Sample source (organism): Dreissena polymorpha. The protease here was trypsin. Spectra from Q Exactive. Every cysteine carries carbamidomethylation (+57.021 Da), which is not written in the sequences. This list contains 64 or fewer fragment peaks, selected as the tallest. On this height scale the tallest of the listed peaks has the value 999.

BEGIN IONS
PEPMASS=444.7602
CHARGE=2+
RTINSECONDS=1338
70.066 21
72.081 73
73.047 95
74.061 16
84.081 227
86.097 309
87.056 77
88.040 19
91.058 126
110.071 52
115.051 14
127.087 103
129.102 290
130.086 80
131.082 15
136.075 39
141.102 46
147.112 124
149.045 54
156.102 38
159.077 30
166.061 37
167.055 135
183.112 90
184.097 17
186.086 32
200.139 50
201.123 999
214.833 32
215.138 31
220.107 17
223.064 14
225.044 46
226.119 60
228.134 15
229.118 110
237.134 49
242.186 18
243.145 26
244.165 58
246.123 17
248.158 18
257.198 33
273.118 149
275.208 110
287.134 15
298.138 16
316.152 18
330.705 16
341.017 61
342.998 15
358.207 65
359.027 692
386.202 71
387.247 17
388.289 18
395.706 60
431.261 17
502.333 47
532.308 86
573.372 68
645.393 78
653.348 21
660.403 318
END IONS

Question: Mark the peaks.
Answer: 201.123 is a2, 660.403 is y6, 86.097 is L/I immonium, 129.102 is y1-H2O, 84.081 is K-NH3 immonium, 273.118 is int SAN, 147.112 is y1, 229.118 is b2, 275.208 is y2, 130.086 is y1-NH3, 87.056 is N immonium, 386.202 is int LSAN, 573.372 is y5, 502.333 is y4, 257.198 is y2-H2O, 88.040 is a1, 316.152 is b3, 388.289 is y3, 387.247 is y7^2, 298.138 is b3-H2O, 330.705 is y6^2

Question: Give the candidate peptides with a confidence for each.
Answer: DLSANIKK
P(correct): 99%